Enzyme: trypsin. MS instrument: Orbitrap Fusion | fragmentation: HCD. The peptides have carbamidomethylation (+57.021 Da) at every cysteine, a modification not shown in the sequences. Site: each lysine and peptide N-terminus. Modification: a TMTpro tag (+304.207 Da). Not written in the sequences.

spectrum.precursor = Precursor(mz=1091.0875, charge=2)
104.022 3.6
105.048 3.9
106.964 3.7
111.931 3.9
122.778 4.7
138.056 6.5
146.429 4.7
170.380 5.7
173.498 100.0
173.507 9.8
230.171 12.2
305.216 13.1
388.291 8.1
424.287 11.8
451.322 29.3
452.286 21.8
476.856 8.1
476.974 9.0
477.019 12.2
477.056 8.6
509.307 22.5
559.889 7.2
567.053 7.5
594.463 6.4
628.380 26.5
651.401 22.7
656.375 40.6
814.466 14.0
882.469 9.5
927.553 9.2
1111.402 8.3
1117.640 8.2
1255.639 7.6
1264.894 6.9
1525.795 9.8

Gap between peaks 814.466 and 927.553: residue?
The distance between the peaks is 113.087, which fits the residue mass of leucine or isoleucine (L/I), 113.084.

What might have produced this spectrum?
FGFPEGSVELYAEK, 99%

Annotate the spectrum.
* 305.216 = intact tag
* 424.287 = a1
* 451.322 = y1
* 452.286 = b1
* 509.307 = b2
* 628.380 = a3
* 651.401 = y3
* 656.375 = b3
* 814.466 = y4
* 882.469 = b5
* 927.553 = y5

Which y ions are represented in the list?
y1, y3, y4 and y5.